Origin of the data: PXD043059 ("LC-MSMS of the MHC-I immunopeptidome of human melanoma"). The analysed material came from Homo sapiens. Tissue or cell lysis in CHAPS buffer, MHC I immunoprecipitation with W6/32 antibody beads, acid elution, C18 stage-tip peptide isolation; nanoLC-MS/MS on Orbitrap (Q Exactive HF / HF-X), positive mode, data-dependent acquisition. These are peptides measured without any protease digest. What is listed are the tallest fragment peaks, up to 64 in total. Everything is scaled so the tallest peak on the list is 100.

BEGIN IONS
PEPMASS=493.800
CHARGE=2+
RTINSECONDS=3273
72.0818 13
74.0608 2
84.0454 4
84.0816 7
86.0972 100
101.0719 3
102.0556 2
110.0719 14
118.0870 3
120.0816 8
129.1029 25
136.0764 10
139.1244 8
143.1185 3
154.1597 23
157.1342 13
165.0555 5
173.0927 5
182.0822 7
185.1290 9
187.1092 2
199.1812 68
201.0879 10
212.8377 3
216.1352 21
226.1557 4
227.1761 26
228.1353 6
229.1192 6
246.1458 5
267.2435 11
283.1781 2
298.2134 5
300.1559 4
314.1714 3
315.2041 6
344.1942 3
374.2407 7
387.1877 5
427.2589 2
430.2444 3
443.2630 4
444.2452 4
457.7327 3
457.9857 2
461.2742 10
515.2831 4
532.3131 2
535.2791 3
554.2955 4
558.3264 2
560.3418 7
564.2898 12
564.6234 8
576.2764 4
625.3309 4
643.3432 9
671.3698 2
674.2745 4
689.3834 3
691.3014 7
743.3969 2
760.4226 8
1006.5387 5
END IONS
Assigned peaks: 86.0972 immonium L/I | 199.1812 a_2 | 227.1761 b_2 | 216.1352 internal SK | 72.0818 immonium V | 157.1342 internal LA-CO | 461.2742 y_4 | 201.0879 internal AE | 185.1290 internal LA | 760.4226 y_7 | 560.3418 y_5 | 374.2407 y_3 | 84.0816 immonium K-NH3 | 228.1353 y_2-H2O | 229.1192 y_2-NH3 | 315.2041 internal VSK | 298.2134 b_3 | 246.1458 y_2 | 387.1877 internal AEVS | 173.0927 internal AE-CO | 443.2630 y_4-H2O | 444.2452 y_4-NH3 | 300.1559 internal AEV | 84.0454 immonium E-H2O | 689.3834 y_6 | 118.0870 y_1 | 344.1942 internal SKQ | 314.1714 internal LAE | 101.0719 immonium Q | 743.3969 y_7-NH3 | 102.0556 immonium E | 671.3698 y_6-H2O | 187.1092 internal VS | 427.2589 b_4
Sequence: LLAEVSKQV
Posterior probability: 0.99
Mods: none; Formula: C44H79N11O14; Monoisotopic mass: 985.5808 Da; Share of listed intensity explained: 65%; Bond coverage: 7 of 8; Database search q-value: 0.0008; Precursor neutral mass: 985.585 Da; Order not shown by the fragments: none